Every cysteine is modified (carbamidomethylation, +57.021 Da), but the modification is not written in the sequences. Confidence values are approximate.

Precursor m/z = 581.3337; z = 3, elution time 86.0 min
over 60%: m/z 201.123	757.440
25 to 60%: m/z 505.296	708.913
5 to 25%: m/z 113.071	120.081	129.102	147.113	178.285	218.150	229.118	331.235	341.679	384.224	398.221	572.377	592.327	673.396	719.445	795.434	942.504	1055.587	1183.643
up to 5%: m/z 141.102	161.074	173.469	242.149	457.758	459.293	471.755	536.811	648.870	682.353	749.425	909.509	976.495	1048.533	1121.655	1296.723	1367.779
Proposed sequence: DLPALRDELFLQLAK
Posterior probability: 0.98
Modified residues: none
Chemical formula: C80H132N20O23
Error: +1.1 ppm
Share of listed intensity explained: 73%
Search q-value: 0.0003
From protein: Pleckstrin homology domain-containing family H member 3 (PLEKHH3, Q7Z736)
Residues: 296-310
Taxon: Homo sapiens
Peak identities: F immonium (120.081), y1-H2O (129.102), y1 (147.113), a2 (201.123), y2 (218.150), b2 (229.118), int(LQ) (242.149), y3 (331.235), y4 (459.293), y13 3+ (505.296), y5 (572.377), y11 2+ (673.396), int(PALRDE) (682.353), y12 2+ (708.913), y6 (719.445), y13 2+ (757.440)

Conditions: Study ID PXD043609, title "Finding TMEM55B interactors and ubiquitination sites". This sample is of Homo sapiens origin. Digested with trypsin. Instrument: Orbitrap Fusion Lumos; fragmentation: HCD.